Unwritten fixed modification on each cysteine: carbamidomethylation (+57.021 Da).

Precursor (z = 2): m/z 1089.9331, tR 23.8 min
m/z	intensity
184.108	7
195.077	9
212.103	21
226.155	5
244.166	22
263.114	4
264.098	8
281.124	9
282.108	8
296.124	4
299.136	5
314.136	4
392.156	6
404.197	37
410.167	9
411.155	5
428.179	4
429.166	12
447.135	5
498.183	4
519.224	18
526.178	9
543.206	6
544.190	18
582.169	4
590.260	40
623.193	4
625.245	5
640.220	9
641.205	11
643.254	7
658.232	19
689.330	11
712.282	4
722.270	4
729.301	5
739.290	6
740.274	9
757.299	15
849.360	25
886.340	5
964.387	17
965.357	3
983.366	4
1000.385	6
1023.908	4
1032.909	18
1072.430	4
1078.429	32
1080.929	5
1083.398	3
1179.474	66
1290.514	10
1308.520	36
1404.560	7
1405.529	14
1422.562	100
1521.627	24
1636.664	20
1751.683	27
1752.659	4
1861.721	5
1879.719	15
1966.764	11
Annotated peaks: y2 244.166, y3 404.197, y4 519.224, y5 590.260, y6 689.330, y7 849.360, y8 964.387, y9 1078.429, y10 1179.474, y11 1308.520, y12 1422.562, y13 1521.627, y14 1636.664, y15 1751.683, y18^2+ 1032.909, b2 212.103, b3 299.136, b4 428.179, b5 543.206, b6 658.232, b7 757.299, b9 1000.385, y2-H2O 226.155, y11-H2O 1290.514, y12-H2O 1404.560, y12-NH3 1405.529, y18-H2O^2+ 1023.908, b2-NH3 195.077, b3-H2O 281.124, b3-NH3 282.108, b4-H2O 410.167, b4-NH3 411.155, b5-NH3 526.178, b6-H2O 640.220, b6-NH3 641.205, b7-H2O 739.290, b7-NH3 740.274, b9-NH3 983.366, a2 184.108, a7 729.301, parent-H2O^2+ 1080.929, internal PSE-H2O 296.124, internal PSE 314.136, internal SEDD 447.135, internal PSEDD 544.190, internal PSEDDV 643.254
Best match: NPSEDDVNETNDCVADCPK
How sure: very strong, 99%
PTMs: only the fixed ones | Elemental formula: C84H131N25O39S2 | Bonds covered: 17 of 18 | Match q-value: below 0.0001 | From protein: Uncharacterized protein (SMACR_04854, A0A8S9A155) | Precursor neutral mass: 2177.852 Da | Order not shown by the fragments: P18-K19

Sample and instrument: Sampled organism(s): Sordaria macrospora. Sample details: strain: R19027 (wild type); genotype: wild type; genome: PRJNA391581; material: mycelium; time: 7 days; medium: BMM liquid medium; method: trypsin digestion, pH 8. Protease: trypsin.